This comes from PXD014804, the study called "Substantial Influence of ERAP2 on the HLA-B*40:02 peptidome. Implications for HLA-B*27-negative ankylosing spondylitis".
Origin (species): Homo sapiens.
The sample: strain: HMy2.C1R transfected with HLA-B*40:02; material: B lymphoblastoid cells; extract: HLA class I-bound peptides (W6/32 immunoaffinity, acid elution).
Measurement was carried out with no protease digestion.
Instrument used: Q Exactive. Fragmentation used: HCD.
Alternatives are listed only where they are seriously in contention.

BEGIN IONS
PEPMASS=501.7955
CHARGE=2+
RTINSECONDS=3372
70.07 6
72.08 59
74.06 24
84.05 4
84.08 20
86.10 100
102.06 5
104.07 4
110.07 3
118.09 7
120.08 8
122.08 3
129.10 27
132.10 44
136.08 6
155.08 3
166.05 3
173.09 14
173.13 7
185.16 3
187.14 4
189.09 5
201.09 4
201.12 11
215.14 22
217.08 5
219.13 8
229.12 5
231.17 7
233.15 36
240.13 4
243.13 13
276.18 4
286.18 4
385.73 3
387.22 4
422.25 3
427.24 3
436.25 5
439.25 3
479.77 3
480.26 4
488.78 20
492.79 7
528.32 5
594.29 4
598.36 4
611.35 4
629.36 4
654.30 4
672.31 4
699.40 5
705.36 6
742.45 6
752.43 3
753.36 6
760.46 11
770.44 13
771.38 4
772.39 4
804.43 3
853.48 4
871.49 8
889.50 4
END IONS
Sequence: LEKNLTATL [almost certain, 99%]
PTMs: none
Precursor error: +0.7 ppm
Intensity explained: 58%
Bonds covered: 6 of 8
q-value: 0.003
From protein: HAUS augmin-like complex subunit 1 (HAUS1, Q96CS2)
Residues: 143-151
Species: Homo sapiens
Measured neutral mass: 1001.576 Da
Peak labels: 74.06 = imm. T | 84.05 = imm. E-H2O | 84.08 = imm. K-NH3 | 86.10 = imm. L/I | 102.06 = imm. E | 132.10 = y1 | 155.08 = int(TA-H2O) | 173.09 = int(TA) | 215.14 = a2 | 233.15 = y2 | 243.13 = b2 | 286.18 = y3-H2O | 385.73 = b7++ | 387.22 = y4-H2O | 427.24 = b8-H2O++ | 436.25 = b8++ | 492.79 = precursor-H2O++ | 598.36 = b5 | 699.40 = b6 | 742.45 = y7-H2O | 752.43 = b7-H2O | 760.46 = y7 | 770.44 = b7 | 853.48 = b8-H2O | 871.49 = b8 | 889.50 = y8